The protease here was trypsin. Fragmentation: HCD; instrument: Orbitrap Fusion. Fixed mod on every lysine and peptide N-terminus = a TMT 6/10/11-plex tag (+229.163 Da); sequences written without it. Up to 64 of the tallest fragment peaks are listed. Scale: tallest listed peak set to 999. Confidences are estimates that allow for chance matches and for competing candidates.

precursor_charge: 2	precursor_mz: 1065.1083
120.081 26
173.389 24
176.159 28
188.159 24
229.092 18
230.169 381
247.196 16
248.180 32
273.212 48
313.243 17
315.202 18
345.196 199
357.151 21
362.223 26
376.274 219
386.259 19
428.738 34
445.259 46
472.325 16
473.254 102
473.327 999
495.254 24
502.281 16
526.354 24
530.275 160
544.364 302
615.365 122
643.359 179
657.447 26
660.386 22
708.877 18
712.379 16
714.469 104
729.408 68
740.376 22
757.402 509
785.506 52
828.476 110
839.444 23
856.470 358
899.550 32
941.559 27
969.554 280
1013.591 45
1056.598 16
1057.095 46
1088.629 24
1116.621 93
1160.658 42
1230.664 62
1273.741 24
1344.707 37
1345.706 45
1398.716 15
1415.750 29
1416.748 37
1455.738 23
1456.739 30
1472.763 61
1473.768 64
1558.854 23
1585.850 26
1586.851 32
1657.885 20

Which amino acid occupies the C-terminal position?
K, lysine.

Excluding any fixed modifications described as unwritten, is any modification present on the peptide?
No modifications to list.

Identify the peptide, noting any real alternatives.
DQGLNVLFNNAGIAPK (0.99)

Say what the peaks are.
- y2, 473.327
- b5, 757.402
- tag ion, 230.169
- b6, 856.470
- y3, 544.364
- b7, 969.554
- y1, 376.274
- b1, 345.196
- b4, 643.359
- b3, 530.275
- a4, 615.365
- a6, 828.476
- y5, 714.469
- b2, 473.254
- b8, 1116.621
- a5, 729.408
- b12 iso1, 1473.768
- b9, 1230.664
- b12, 1472.763
- y6, 785.506
- a2, 445.259
- y8, 1013.591
- b10 iso1, 1345.706
- y9, 1160.658
- b10, 1344.707
- b11 iso1, 1416.748
- b13 iso1, 1586.851
- y7, 899.550
- b12-NH3 iso1, 1456.739
- b11, 1415.750
- a7, 941.559
- b13, 1585.850
- immonium F, 120.081
- y4, 657.447
- a8, 1088.629
- y3-H2O, 526.354
- y10, 1273.741
- b6-NH3, 839.444
- b12-NH3, 1455.738
- b5-NH3, 740.376
- NNAG internal, 357.151
- NN internal, 229.092
- a3, 502.281
- precursor-NH3^2, 1056.598
- b11-NH3, 1398.716